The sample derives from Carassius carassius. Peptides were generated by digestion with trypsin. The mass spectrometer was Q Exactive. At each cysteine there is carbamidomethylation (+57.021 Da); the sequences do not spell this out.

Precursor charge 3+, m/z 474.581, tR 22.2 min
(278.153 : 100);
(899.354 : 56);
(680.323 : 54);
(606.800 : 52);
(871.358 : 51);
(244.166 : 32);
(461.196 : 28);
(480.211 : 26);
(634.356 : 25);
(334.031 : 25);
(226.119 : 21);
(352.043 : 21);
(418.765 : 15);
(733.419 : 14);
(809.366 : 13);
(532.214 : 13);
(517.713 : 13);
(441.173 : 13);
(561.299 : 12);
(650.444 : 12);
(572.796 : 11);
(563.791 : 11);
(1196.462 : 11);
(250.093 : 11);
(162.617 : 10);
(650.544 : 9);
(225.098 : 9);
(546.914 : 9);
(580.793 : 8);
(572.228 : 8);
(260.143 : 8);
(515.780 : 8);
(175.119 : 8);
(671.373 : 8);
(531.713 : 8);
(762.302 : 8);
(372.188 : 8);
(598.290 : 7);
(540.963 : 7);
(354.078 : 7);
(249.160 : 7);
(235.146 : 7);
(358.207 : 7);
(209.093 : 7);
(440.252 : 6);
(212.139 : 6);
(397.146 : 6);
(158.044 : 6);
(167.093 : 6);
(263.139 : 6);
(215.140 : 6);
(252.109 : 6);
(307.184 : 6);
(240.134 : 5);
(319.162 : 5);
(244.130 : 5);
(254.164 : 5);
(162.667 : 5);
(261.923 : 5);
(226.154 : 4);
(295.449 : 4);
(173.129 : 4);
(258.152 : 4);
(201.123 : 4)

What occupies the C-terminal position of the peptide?
Lysine, written K.

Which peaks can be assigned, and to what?
y2 = 278.15, y4 = 480.21, y6 = 680.32, y7 = 809.37, b2 = 244.13, b3 = 372.19, b5²⁺ = 307.18, b10²⁺ = 572.80, y2-H2O = 260.14, y10-H2O²⁺ = 580.79, b2-H2O = 226.12, b10-H2O²⁺ = 563.79

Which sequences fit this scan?
DKQKLESISDMK
Confidence: confident, 99%
Alternatives: none

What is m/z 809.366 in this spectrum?
The ion y7 gives the peak at m/z 809.366; it corresponds to the last 7 residues (ESISDMK), charge 1+.